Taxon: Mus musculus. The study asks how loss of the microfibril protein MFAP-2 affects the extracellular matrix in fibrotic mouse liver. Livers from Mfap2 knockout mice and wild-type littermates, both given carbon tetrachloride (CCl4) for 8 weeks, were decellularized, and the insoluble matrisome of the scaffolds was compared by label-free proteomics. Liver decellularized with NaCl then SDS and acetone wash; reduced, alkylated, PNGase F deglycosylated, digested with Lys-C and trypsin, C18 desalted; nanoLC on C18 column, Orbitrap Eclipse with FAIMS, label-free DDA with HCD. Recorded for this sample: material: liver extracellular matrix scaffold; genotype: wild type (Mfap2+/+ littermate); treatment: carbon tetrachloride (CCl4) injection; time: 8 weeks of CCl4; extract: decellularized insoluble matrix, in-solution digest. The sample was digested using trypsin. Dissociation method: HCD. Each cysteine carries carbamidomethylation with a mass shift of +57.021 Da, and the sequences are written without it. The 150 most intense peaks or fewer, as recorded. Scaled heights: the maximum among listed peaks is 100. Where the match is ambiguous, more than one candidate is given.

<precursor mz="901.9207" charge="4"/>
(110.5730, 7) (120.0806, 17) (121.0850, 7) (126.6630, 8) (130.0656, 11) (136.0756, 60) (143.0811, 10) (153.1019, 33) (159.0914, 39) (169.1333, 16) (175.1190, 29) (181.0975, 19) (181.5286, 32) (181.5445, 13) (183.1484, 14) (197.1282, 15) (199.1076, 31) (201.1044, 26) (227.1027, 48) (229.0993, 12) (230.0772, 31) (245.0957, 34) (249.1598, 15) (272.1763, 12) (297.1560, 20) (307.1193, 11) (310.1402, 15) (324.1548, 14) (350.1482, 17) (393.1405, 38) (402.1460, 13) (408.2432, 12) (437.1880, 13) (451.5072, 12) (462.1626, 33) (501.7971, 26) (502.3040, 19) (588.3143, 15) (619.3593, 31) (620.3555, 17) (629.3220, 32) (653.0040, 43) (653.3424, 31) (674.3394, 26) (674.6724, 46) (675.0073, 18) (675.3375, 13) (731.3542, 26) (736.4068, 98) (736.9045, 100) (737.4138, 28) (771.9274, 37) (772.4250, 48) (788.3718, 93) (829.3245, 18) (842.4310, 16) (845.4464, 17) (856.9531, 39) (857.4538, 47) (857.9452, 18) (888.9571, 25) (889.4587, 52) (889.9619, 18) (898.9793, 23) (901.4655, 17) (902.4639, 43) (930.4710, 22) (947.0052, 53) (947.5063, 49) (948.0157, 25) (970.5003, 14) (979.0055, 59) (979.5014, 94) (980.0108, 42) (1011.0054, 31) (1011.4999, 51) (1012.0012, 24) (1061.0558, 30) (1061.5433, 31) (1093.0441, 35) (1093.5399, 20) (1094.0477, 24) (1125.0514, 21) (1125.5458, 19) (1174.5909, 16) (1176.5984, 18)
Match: NDYSYWLSTPEPMPM[Oxidation]SM[Oxidation]APISGDNIRPFISR
Probability: 0.85
Could also be: something else [0.15]
Mods: oxidation on M15 and oxidation on M17
Protein match: Collagen alpha-1(IV) chain (Col4a1, P02463)
Residues: 1517-1547
Organism: Mus musculus
Annotated peaks: 120.08 is F immonium; 136.08 is Y immonium; 159.09 is W immonium; 175.12 is y1; 230.08 is b2; 324.15 is internal-PEP; 393.14 is b3; 462.16 is b4-18; 501.80 is y8(2+); 619.36 is y5; 674.34 is y18(3+); 674.67 is y18(3+) iso1; 675.01 is y18(3+) iso2; 675.34 is y18(3+) iso3; 736.41 is y13(2+); 736.90 is y13(2+) iso1; 771.93 is y14(2+); 772.43 is y14(2+) iso1; 829.32 is b6; 845.45 is y15(2+); 888.96 is y16(2+); 889.46 is y16(2+) iso1; 889.96 is y16(2+) iso2; 979.01 is y18-64(2+); 979.50 is y18-64(2+) iso1; 980.01 is y18-64(2+) iso2; 1011.01 is y18(2+); 1011.50 is y18(2+) iso1; 1012.00 is y18(2+) iso2; 1125.05 is y20(2+); 1125.55 is y20(2+) iso1